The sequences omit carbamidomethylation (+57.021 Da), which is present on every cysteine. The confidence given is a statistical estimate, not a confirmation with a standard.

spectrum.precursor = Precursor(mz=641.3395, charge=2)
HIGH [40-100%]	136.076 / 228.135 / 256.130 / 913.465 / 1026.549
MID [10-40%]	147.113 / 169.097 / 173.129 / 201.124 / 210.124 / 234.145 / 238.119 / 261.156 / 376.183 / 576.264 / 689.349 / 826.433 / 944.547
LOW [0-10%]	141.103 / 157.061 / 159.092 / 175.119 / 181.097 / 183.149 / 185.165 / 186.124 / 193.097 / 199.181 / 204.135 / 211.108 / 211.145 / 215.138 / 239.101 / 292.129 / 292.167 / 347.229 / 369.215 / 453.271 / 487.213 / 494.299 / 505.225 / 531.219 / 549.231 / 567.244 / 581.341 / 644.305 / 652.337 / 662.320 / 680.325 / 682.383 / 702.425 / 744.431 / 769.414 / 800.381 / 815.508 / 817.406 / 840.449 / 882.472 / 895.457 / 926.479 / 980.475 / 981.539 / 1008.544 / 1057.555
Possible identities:
1. (ac)-NVLSGSTSFISK (75%)
2. another sequence or form (25%)
Measured neutral mass: 1280.664 Da
Peak annotations:
m/z 228.14: a2
m/z 256.13: b2
m/z 913.47: y9
m/z 1026.55: y10
m/z 173.13: int. LS-CO
m/z 826.43: y8
m/z 238.12: b2-H2O
m/z 147.11: y1
m/z 234.15: y2
m/z 201.12: int. LS
m/z 347.23: y3
m/z 239.10: b2-NH3
m/z 494.30: y4
m/z 769.41: y7
m/z 369.22: b3
m/z 157.06: b1
m/z 895.46: y9-H2O
m/z 682.38: y6
m/z 1008.54: y10-H2O

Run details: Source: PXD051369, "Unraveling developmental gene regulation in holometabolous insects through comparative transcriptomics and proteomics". Sample: Bombyx mori. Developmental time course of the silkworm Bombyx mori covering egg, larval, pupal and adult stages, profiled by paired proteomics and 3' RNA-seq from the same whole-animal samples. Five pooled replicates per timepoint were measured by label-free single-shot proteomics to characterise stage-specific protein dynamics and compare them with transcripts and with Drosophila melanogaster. Digestion: trypsin. Peptides were fragmented with HCD and the spectra were recorded on Orbitrap Exploris 480.